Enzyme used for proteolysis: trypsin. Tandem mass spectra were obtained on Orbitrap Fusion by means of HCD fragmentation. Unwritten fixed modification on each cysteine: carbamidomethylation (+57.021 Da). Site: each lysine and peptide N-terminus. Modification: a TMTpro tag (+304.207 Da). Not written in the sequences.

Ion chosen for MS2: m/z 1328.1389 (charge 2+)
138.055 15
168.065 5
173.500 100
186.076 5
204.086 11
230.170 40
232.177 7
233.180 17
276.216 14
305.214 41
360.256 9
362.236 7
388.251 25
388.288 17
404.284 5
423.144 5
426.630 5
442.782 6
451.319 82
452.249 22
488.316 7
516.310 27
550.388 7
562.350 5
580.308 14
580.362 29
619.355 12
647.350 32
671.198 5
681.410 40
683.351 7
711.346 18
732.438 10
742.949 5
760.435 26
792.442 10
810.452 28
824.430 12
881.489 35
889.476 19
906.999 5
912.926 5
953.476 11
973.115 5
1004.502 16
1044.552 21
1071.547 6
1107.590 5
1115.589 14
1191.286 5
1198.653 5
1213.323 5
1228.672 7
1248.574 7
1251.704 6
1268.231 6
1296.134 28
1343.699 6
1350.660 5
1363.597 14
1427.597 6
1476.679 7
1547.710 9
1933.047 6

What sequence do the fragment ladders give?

Precursor record: m/z 1328.1389 | charge 2+ | neutral mass 2654.263 Da.

From the C-terminus, the y series, with water plus one proton (19.018) as its origin:
y1 451.319: +432.301 = K(+304.21)
y2 580.362: +129.043 = E
y3 681.410: +101.048 = T
y4 810.452: +129.042 = E
y5 881.489: +71.037 = A
y6 1044.552: +163.063 = Y
y7 1115.589: +71.037 = A
y8 1228.672: +113.083 = L/I
y9 1343.699: +115.027 = D
MH+ exceeds the last y ion by 1311.57, corresponding to a stretch of undetermined residues

b ions in order from the N-terminus, measured from a proton (1.007):
b1 452.249: +451.242 = M(+15.99) with the terminal +304.21
b2 580.308: +128.059 = Q
b3 711.346: +131.038 = M
b4 824.430: +113.084 = L/I
b5 953.476: +129.046 = E
b(n) 1427.597: +474.121 = a stretch of undetermined residues

From b 953.476, y 1343.699 and the neutral mass: 359.10 = a stretch of undetermined residues

Together the steps give M[+15.9949]QMLE(359.10 Da)DLAYAETEK, with each open stretch written as its mass. I and L are not distinguished.

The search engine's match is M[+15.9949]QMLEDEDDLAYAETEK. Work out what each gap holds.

Gap 359.10 -> DED (359.096)
Peptide mass: 2654.259 Da (calculated).

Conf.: almost certain, 99%
Matched peaks: 305.214: whole tag, 451.319: y1, 452.249: b1, 516.310: b2-CH4SO, 562.350: y2-H2O, 580.308: b2, 580.362: y2, 647.350: b3-CH4SO, 681.410: y3, 683.351: a3, 711.346: b3, 760.435: b4-CH4SO, 792.442: y4-H2O, 810.452: y4, 824.430: b4, 881.489: y5, 889.476: b5-CH4SO, 953.476: b5, 1004.502: b6-CH4SO, 1044.552: y6, 1115.589: y7, 1228.672: y8, 1248.574: b8-CH4SO, 1296.134: p-CH4SO^2, 1343.699: y9, 1363.597: b9-CH4SO, 1427.597: b9, 1476.679: b10-CH4SO, 1547.710: b11-CH4SO